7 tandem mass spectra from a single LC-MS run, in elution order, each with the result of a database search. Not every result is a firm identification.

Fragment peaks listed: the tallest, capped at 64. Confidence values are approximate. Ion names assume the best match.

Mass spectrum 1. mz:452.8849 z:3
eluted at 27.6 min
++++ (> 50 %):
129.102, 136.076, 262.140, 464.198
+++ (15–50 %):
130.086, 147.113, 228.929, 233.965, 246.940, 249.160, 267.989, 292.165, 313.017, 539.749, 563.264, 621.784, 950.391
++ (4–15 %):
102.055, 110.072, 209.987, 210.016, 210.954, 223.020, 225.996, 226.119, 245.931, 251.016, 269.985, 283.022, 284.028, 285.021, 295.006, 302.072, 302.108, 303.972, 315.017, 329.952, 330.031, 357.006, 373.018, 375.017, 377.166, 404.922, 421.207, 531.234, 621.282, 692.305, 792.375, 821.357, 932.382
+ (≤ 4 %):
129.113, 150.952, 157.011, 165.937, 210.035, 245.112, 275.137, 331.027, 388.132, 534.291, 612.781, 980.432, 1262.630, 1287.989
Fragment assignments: y1 +K (147.113), y2 +D (262.140), y3 +D (377.166), y4 +S (464.198), y5 +V (563.264), y6 +E (692.305), y7 +E (821.357), y8 +E (950.391), y9 2+ +K (539.749), y10 2+ +Y (621.282), b4 (534.291), b6 +EE (792.375), y1-H2O (129.102), y1-NH3 (130.086), y2-NH3 (245.112), y8-H2O (932.382), y9-NH3 2+ (531.234), a2 (249.160), internal YK (292.165), internal EEE (388.132), internal YKE (421.207), Imm-E (102.055), Imm-Y (136.076), y10 2+ 13C (621.784)
Assignment: LYKEEEVSDDK with an M+2 precursor
Probability: 99%
PTMs: none | Order taken from the database: none

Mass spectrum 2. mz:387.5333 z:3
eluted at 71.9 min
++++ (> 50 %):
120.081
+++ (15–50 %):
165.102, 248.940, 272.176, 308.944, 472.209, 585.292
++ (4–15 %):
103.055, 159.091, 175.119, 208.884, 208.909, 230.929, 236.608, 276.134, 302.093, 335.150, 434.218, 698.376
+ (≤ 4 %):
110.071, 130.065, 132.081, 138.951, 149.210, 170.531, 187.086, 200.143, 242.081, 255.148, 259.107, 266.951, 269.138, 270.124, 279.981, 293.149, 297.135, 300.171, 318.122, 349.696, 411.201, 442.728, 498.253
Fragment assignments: y1 +R (175.119), y2 +C[Carbamidomethyl] (335.150), y3 +H (472.209), y3 2+ (236.608), y4 +L (585.292), y4 2+ (293.149), y5 +I (698.376), y6 2+ +W (442.728), b2 +FQ (276.134), y2-NH3 (318.122), b2-NH3 (259.107), a3 (434.218), internal WI-CO (272.176), internal WI (300.171), Imm-H (110.071), Imm-F (120.081), Imm-W (159.091)
Assignment: FQWILHC[Carbamidomethyl]R with an M+1 precursor
Probability: 99%
PTMs: carbamidomethylation on C7 | Order taken from the database: F1-Q2

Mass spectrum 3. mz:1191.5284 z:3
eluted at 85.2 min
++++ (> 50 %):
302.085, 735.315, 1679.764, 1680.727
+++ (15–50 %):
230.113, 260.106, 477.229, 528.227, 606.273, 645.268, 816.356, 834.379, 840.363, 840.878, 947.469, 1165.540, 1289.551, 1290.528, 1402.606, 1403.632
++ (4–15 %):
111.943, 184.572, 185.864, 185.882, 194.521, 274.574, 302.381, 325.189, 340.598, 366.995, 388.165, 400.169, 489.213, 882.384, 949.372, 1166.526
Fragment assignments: y4 (477.229), y5 +E (606.273), y6 +E (735.315), y7 +V (834.379), y8 +L (947.469), y10 +SM (1165.540), y15 (1679.764), y15 2+ (840.363), b3 +FHD (400.169), b4 +Q (528.227), b10 (1289.551), b10 2+ (645.268), b11 +L (1402.606), b13 2+ +TQ (816.356), y4-H2O 2+ (230.113), internal QM (260.106), internal QMQ (388.165), internal TQMQ (489.213)
Assignment: FHDQPYC[Carbamidomethyl]NNLLTQMQPSNTDSMLVEENSEK with an M+3 precursor
Probability: 75%
Could also be: FHDQPYC[Carbamidomethyl]NNLLTQMQPSN[Deamidated]TDSMLVEENSEK with an M+2 precursor (prob. 15%)
Deamidation and a 13C precursor both add about 1 Da.

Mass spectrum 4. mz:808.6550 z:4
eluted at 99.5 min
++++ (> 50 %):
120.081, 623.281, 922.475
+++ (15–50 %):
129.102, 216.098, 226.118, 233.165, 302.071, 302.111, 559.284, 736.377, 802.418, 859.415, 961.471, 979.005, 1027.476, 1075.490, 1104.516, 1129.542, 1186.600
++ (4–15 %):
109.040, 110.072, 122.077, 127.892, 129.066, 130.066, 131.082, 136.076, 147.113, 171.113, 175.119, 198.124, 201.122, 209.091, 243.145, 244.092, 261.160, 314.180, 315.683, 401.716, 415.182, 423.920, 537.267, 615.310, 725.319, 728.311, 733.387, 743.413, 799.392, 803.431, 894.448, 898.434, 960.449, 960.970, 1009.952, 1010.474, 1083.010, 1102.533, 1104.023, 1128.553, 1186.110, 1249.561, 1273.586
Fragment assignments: y1 +R (175.119), y7 (802.418), y7 2+ (401.716), y9 +YH (1102.533), y12 2+ +HLL (733.387), y16 2+ (922.475), y16 3+ (615.310), y17 2+ +I (979.005), y20 2+ +DAD (1129.542), y21 2+ +L (1186.110), b2 +NK (243.145), b2 2+ (122.077), b3 +A (314.180), b8 (859.415), b12 (1273.586), b2-NH3 (226.118), b7-H2O (728.311), internal LDAD (415.182), Imm-H (110.072), Imm-Y (136.076)
Assignment: NKAEESSILDADIGGYTHLLYHPC[Carbamidomethyl]LLSGR with an M+2 precursor
Probability: 90%
PTMs: carbamidomethylation on C24 | Order taken from the database: N1-K2, E4-I8, D10-D12, G14-T17, H18-L20, Y21-H22, P23-G28

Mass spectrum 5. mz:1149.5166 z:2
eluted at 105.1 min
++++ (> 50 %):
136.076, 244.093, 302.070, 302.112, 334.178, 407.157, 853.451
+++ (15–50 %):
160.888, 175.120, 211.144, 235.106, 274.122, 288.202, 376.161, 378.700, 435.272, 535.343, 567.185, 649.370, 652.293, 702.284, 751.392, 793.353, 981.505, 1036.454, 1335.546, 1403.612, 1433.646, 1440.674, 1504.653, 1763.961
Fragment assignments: y1 +R (175.120), y2 +I (288.202), y3 +F (435.272), y5 +DV (649.370), y7 +GF (853.451), y8 +Q (981.505), y11 +DM[Oxidation]C[Carbamidomethyl] (1403.612), y12 +T (1504.653), b2 +NE (244.093), b3 +Y (407.157), b4 +C[Carbamidomethyl] (567.185), b6 +LL (793.353), internal C[Carbamidomethyl]L (274.122), Imm-Y (136.076)
Assignment: NEYC[Carbamidomethyl]LLTDM[Oxidation]C[Carbamidomethyl]QGFDVFIR with an M+1 precursor
Probability: 90%
PTMs: carbamidomethylation on C4, oxidation on M9 and carbamidomethylation on C10 | Order taken from the database: N1-E2, D8-C10, G12-F13, D14-V15

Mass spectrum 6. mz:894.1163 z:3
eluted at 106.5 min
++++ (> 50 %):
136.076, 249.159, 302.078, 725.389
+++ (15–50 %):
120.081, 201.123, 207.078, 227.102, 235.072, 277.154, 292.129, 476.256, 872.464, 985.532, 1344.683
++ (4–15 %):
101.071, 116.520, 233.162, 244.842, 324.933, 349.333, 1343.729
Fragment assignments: y7 (725.389), y8 +F (872.464), y9 +L (985.532), y12 +PNF (1343.729), b2 +LY (277.154), b4 +QA (476.256), a2 (249.159), internal SL (201.123), internal YQ (292.129), Imm-Q (101.071), Imm-F (120.081), Imm-Y (136.076)
Assignment: LYQAVDAAEM[Oxidation]LDPNFLFPSLHSGK with an M+1 precursor
Probability: 85%
PTMs: oxidation on M10 | Order taken from the database: L1-Y2, Q3-A4, V5-D12, P13-F15, P18-K24

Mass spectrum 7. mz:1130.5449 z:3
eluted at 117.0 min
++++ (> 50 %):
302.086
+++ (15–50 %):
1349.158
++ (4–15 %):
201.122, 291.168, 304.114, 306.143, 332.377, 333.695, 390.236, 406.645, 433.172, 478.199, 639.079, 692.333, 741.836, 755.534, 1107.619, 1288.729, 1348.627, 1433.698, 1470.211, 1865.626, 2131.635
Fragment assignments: y3 +SGK (291.168), y4 +V (390.236), y10 (1107.619), y23 2+ (1348.627), y25 2+ +GL (1433.698), b3 +TDS (304.114), b7 (692.333), b4-H2O (433.172), internal SFA (306.143)
Assignment: TDSFAGLEFDNAERPEC[Carbamidomethyl]NNLLSIYQIVSGK with an M+2 precursor
Probability: 35%
Could also be: TDSFAGLEFDNAERPEC[Carbamidomethyl]NN[Deamidated]LLSIYQIVSGK with an M+1 precursor (prob. 5%); TDSFAGLEFDNAERPEC[Carbamidomethyl]N[Deamidated]NLLSIYQIVSGK with an M+1 precursor (prob. 5%); TDSFAGLEFDN[Deamidated]AERPEC[Carbamidomethyl]NNLLSIYQIVSGK with an M+1 precursor (prob. 5%)
Deamidation and a 13C precursor both add about 1 Da.

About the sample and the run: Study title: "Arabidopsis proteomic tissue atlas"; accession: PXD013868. Species sampled: Arabidopsis thaliana. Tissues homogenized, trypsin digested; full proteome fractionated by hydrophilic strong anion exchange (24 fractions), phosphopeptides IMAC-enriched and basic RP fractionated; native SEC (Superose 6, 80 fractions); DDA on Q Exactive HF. Sample conditions: strain: Columbia-0; genotype: wild type. Proteins were proteolysed with trypsin. The peptide ions were fragmented by HCD; the mass spectrometer was Q Exactive HF.